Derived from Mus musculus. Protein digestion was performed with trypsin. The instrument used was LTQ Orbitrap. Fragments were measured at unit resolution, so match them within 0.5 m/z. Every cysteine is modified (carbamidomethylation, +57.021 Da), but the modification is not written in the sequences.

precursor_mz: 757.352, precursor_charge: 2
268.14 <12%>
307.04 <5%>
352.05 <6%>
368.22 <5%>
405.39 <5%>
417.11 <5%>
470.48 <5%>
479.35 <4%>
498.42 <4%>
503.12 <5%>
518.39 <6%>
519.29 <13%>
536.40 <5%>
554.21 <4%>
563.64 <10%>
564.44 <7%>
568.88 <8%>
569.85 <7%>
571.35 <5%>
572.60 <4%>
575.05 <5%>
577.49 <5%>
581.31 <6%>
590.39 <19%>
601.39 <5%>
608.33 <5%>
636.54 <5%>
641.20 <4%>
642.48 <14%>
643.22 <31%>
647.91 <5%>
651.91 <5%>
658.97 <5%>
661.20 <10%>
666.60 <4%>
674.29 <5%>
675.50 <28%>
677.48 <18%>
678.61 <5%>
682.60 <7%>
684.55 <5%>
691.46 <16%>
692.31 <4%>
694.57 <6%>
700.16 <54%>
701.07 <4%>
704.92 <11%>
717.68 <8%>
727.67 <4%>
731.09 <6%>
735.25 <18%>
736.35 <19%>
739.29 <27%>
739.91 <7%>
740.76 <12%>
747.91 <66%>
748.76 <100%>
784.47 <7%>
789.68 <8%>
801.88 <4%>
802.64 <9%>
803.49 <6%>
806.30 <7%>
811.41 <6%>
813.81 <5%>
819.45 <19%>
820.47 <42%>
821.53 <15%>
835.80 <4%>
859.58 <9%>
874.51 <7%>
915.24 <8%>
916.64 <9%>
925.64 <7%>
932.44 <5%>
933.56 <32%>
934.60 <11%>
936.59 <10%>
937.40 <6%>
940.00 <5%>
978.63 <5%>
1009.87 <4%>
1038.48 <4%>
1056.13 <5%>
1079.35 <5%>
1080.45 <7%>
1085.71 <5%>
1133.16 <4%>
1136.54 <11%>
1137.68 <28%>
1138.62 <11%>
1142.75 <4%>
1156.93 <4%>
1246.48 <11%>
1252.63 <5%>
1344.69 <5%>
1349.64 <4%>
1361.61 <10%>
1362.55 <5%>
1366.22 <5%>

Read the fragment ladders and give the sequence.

With m/z 757.352 and charge 2+, the precursor has a neutral mass of 1512.689 Da.

y ions: C-terminus first, starting mass water plus a proton (19.018):
y(n) 268.14: +249.12 = a gap, not read here
y(n) 405.39: +137.25 = H
y(n) 519.29: +113.90 = N
y(n) 590.39: +71.10 = A
y(n) 691.46: +101.07 = T
y(n) 820.47: +129.01 = E
y(n) 933.56: +113.09 = L/I
y(n) 1137.68: +204.12 = a gap consistent with F + G, or G + M(+15.99)
What remains between the final y ion and the whole peptide (MH+)? 376.02 = a gap, not read here

b ladder from the N-terminus, baseline proton = 1.007:
b(n) 581.31: +580.30 = a gap, not read here
b(n) 1246.48: +665.17 = a gap, not read here
b(n) 1361.61: +115.13 = D
What remains between the final b ion and the whole peptide (MH+, less water)? 134.08 = a gap, not read here

That gives <gap 376.02><gap 204.12>LETANHD<gap 134.08>; these steps do not settle the rest. Leu and Ile weigh the same, so both are written L.

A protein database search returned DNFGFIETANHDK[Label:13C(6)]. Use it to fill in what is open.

The gap of 376.02 is DNF, calculated 376.138.
The gap of 204.12 is GF, calculated 204.090.
The gap of 134.08 is K[Label:13C(6)], calculated 134.115.
Its calculated mass is 1512.694 Da, and the precursor gives 1512.689.

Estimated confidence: 0.99
Marked peaks: 748.76 precursor-H2O 2+, 700.16 y12 2+, 820.47 y7, 933.56 y8, 643.22 y11 2+, 1137.68 y10, 590.39 y5, 691.46 y6, 821.53 y7 isotope, 519.29 y4, 268.14 y2, 1138.62 y10 isotope, 934.60 y8 isotope, 1246.48 b11, 1361.61 b12, 581.31 b5, 405.39 y3, 1362.55 b12 isotope, 1344.69 b12-NH3, 692.31 y6 isotope